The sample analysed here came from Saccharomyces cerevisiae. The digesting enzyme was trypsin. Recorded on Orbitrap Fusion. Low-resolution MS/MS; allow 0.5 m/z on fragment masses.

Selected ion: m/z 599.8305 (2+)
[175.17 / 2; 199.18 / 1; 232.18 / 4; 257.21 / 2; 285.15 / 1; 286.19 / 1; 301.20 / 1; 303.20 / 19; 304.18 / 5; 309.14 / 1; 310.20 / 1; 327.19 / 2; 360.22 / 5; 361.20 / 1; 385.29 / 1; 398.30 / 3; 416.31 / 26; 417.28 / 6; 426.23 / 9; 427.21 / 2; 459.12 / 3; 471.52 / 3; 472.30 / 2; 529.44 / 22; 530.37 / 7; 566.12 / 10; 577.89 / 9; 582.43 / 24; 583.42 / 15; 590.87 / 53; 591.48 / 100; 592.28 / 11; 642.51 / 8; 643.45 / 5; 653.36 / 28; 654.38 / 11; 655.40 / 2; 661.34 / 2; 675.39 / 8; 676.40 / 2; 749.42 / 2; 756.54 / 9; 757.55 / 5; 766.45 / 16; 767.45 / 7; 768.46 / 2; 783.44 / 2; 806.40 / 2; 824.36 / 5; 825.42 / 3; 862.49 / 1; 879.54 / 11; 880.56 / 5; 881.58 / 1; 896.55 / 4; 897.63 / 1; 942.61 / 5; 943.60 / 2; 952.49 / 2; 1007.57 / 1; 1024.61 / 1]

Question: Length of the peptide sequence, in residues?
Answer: The peptide has 9 residues.

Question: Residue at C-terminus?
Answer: R = arginine.

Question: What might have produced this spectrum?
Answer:
#1 QQE(cam)NLLIQR: fairly confident

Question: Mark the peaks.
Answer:
175.17,y1
257.21,b2
303.20,y2
398.30,y3-H2O
416.31,y3
417.28,y3 isotope
426.23,b3-NH3
427.21,b3-NH3 isotope
529.44,y4
530.37,y4 isotope
590.87,parent-H2O 2+
642.51,y5
653.36,b5-NH3
654.38,b5-NH3 isotope
756.54,y6
757.55,y6 isotope
766.45,b6-NH3
767.45,b6-NH3 isotope
783.44,b6
879.54,b7-NH3
880.56,b7-NH3 isotope
896.55,b7
897.63,b7 isotope
942.61,y7
943.60,y7 isotope
1024.61,b8

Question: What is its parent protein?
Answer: SWI/SNF complex subunit SWI3 (SWI3, P32591), residues 718 to 726.

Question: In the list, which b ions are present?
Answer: b2, b6, b7 and b8.